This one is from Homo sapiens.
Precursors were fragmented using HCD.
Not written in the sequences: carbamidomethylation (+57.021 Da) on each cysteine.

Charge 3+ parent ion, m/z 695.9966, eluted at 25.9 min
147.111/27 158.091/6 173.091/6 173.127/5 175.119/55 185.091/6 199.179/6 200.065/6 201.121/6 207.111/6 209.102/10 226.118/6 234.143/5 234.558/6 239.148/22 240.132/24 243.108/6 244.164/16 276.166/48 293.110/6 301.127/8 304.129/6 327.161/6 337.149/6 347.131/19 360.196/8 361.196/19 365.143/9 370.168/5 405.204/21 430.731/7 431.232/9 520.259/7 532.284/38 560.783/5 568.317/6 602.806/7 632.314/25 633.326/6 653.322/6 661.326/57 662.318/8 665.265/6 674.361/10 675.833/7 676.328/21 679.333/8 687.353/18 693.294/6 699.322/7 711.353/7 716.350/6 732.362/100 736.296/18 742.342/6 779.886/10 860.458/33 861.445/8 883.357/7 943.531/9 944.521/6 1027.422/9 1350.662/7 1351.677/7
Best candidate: (+43.01)-SSFYHAFSGAQKAETAANR
Probability: 99%
Modified residues: carbamylation on the N-terminus
Monoisotopic mass: 2084.9664 Da
Matched intensity: 51%
Bonds covered: 13 of 18
Neutral mass: 2084.968 Da
Order taken from the database: S1-F3, S8-G9, A10-Q11, A17-N18
Fragment annotation: y1 = 175.119 | y3 = 360.196 | y4 = 431.232 | y5 = 532.284 | y6 = 661.326 | y7 = 732.362 | y8 = 860.458 | y8(2+) = 430.731 | y13 = 1350.662 | y13(2+) = 675.833 | y14(2+) = 711.353 | y15(2+) = 779.886 | b3 = 365.143 | b5 = 665.265 | b6 = 736.296 | b7 = 883.357 | b9 = 1027.422 | y1-17 = 158.091 | b2-18 = 200.065 | b3-18 = 347.131 | a3 = 337.149 | internal-TA = 173.091 | internal-HA = 209.102 | internal-YH = 301.127